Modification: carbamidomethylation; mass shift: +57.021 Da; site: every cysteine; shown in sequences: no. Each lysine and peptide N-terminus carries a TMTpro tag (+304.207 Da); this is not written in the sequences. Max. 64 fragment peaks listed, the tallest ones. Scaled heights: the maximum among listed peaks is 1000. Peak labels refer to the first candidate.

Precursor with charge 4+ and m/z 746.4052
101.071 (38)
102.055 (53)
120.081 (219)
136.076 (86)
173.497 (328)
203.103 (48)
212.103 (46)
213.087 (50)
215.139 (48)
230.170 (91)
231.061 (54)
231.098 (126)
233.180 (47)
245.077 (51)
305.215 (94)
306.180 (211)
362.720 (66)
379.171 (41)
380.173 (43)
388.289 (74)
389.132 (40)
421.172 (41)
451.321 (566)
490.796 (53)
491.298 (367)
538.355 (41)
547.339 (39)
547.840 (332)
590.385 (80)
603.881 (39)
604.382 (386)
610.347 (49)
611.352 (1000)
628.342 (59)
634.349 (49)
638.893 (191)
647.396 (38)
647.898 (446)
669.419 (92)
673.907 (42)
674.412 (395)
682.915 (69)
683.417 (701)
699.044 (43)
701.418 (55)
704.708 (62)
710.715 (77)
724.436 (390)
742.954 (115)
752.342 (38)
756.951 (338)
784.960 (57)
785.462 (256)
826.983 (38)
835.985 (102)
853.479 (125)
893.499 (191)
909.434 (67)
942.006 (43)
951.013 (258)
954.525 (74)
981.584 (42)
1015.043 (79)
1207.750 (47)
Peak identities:
101.071: imm Q
102.055: imm E
120.081: imm F
203.103: internal TE-CO
213.087: internal TE-H2O
231.061: internal DD
231.098: internal TE
245.077: internal ED
305.215: tag ion
306.180: y2^2
362.720: y3^2
389.132: internal GTDD
421.172: internal FGTD
451.321: y1
491.298: b3^2
547.840: b4^2
604.382: b5^2
611.352: y2
638.893: b6-H2O^2
647.898: b6^2
674.412: b7-H2O^2
683.417: b7^2
724.436: y3
756.951: b8^2
785.462: b9^2
826.983: b10-H2O^2
835.985: b10^2
853.479: y4
893.499: b11^2
942.006: b12-H2O^2
951.013: b12^2
954.525: y5
981.584: b3
1015.043: b13^2
1207.750: b5
First choice: KEDLISAFGTDDQTEICK - 99%
Modified residues: only the fixed ones
Molecular formula: C111[13C]21H215N25[15N]6O43S
Monoisotopic mass: 2981.5837 Da
Mass error: +2.7 ppm
Backbone bonds with an ion: 15 of 17
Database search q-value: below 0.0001
Source protein: Ribosome maturation protein SBDS (Sbds, P70122)
Position in protein: 68-85
Precursor neutral mass: 2981.592 Da

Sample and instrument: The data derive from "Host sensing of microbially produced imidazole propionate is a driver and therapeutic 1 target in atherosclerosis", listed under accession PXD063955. Source organism: Mus musculus. Proteins were proteolysed with trypsin. The fragmentation method was HCD, and the measurements were made on Orbitrap Fusion.